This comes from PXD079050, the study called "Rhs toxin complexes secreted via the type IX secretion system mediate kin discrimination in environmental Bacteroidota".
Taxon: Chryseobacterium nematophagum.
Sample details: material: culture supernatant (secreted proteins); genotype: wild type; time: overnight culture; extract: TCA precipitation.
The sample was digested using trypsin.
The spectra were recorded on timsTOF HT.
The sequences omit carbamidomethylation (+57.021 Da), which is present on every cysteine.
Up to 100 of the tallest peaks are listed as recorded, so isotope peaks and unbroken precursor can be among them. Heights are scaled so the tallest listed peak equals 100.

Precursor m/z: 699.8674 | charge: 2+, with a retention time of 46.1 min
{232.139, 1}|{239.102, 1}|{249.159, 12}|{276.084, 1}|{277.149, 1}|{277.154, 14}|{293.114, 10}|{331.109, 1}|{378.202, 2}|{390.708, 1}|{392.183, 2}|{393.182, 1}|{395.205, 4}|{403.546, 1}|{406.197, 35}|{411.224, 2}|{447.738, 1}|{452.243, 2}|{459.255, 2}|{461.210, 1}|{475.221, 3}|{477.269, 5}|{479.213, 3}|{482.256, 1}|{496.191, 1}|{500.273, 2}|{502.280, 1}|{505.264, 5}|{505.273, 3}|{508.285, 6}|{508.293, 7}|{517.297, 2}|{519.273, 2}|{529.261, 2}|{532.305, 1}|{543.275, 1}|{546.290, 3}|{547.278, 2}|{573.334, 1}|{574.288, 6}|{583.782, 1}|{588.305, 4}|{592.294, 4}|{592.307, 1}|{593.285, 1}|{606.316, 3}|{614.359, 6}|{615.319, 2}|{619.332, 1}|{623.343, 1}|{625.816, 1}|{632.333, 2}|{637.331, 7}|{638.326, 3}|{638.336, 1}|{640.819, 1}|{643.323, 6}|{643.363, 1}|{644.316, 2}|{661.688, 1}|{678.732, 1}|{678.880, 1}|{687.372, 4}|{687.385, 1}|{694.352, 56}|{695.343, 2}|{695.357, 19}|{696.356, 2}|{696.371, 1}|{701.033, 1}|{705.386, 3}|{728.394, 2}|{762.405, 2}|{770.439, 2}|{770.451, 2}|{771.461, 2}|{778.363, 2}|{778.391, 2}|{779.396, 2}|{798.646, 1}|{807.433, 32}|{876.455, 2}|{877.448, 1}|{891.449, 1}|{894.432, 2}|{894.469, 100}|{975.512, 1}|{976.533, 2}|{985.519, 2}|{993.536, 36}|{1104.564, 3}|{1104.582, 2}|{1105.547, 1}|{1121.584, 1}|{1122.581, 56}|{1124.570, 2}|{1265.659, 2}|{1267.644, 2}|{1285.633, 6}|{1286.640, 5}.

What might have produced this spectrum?
IYEVSLGELYGR
How sure: confident

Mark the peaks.
232.139 → y2
249.159 → a2
277.154 → b2
293.114 → internal YE
378.202 → a3
392.183 → internal YEV
395.205 → y3
406.197 → b3
447.738 → y8^2
477.269 → a4
479.213 → internal YEVS
505.264 → b4
508.285 → y4
574.288 → b5-18
592.294 → b5
637.331 → y5
638.336 → y5+i
643.323 → y11^2
687.372 → b6-18
694.352 → y6
695.357 → y6+i
696.356 → y6+2i
705.386 → b6
762.405 → b7
807.433 → y7
876.455 → y8-18
891.449 → b8
894.469 → y8
975.512 → y9-18
993.536 → y9
1104.564 → y10-18
1105.547 → y10-17
1122.581 → y10
1267.644 → y11-18
1285.633 → y11
1286.640 → y11+i

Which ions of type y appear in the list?
y2, y3, y4, y5, y6, y7, y8, y9, y10 and y11.